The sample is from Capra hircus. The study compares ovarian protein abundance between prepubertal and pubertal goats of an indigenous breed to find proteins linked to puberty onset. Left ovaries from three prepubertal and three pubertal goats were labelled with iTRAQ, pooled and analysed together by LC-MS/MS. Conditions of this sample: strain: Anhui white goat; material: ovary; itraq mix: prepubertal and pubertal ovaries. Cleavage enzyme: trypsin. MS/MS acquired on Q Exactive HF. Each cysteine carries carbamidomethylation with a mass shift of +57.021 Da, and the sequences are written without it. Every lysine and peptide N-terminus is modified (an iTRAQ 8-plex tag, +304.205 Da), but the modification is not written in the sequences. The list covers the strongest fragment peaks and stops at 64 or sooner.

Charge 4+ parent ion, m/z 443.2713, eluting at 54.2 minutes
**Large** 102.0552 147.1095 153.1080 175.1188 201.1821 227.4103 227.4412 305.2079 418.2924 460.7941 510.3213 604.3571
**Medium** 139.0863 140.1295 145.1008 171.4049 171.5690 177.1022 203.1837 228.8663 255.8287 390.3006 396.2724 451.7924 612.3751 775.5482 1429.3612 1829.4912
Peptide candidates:
1. IEGFVEALKR (almost certain)
Modifications: only the fixed ones
Calculated mass: 1769.0661 Da
Matched intensity: 36%
Protein's organism: Capra hircus
Measured neutral mass: 1769.056 Da
Order taken from the database: A7-K9
Assignments: [(102.06, "imm(E)"), (175.12, "y1"), (390.30, "a1"), (396.27, "y4++"), (418.29, "b1"), (451.79, "y5-H2O++"), (460.79, "y5++"), (510.32, "y6++"), (604.36, "b3"), (612.38, "y8++")]